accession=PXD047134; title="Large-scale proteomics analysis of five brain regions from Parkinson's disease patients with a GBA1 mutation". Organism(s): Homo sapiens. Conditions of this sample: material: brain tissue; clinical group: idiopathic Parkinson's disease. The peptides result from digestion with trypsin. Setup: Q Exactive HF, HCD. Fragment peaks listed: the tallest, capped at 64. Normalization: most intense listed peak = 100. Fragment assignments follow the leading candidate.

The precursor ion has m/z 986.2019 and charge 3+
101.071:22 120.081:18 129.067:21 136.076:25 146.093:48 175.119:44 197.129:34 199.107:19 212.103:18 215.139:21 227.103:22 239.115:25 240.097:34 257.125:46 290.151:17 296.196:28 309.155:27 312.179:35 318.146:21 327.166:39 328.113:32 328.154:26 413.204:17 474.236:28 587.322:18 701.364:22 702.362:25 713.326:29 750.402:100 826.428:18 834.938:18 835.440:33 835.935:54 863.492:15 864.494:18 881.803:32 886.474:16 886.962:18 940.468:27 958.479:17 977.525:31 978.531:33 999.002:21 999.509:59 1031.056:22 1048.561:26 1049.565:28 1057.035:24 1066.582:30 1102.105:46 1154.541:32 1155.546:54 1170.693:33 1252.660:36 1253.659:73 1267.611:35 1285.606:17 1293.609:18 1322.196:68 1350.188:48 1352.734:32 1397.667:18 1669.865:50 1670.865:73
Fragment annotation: 136.076 immonium Y, 175.119 y1, 197.129 b2-H2O, 215.139 b2, 296.196 b3-H2O, 312.179 y2, 881.803 y23+++, 1031.056 y17++, 1066.582 y18++, 1102.105 y19++, 1170.693 y10, 1322.196 y23++
Top candidate: LTVPDDIAANC[Carbamidomethyl]IYLNIPNKGHVLLHR (90%)
Precursor mass error: +2.9 ppm
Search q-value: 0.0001
Neutral mass: 2955.584 Da
Stretches of unproven order: L1-T2, P4-I7, N10-I16, P17-L24